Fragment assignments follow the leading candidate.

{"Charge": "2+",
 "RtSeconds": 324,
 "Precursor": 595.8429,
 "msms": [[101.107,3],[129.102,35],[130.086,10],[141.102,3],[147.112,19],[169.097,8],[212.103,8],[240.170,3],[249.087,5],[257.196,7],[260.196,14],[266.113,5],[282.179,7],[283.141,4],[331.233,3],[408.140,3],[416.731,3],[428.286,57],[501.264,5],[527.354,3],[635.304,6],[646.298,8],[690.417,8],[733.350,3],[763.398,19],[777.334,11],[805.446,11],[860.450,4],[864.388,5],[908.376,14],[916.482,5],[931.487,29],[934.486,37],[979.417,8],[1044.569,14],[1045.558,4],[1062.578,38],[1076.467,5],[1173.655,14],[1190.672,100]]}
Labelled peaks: y1 147.112; y2 260.196; y3 331.233; y4 428.286; y5 527.354; y6 690.417; y7 805.446; y8 934.486; y9 1062.578; b2 257.196; b4 501.264; b6 763.398; b7 860.450; b8 931.487; b9 1044.569; y1-H2O 129.102; y1-NH3 130.086; y8-H2O 916.482; y9-NH3 1045.558; b2-NH3 240.170; a1 101.107; precursor 1190.672; int(PA-CO) 141.102; int(PA) 169.097; int(PAL) 282.179; int(EDY) 408.140
Peptide call: KKEDYVPALK, very strong
Modified residues: none; Calculated monoisotopic mass: 1189.6707 Da; Precursor mass error: +0.5 ppm; Bonds covered: 9 of 9

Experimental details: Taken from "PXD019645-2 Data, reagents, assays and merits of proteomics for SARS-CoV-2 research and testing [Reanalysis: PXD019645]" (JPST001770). The enzyme used for digestion was trypsin. Which instrument? Orbitrap Fusion Lumos.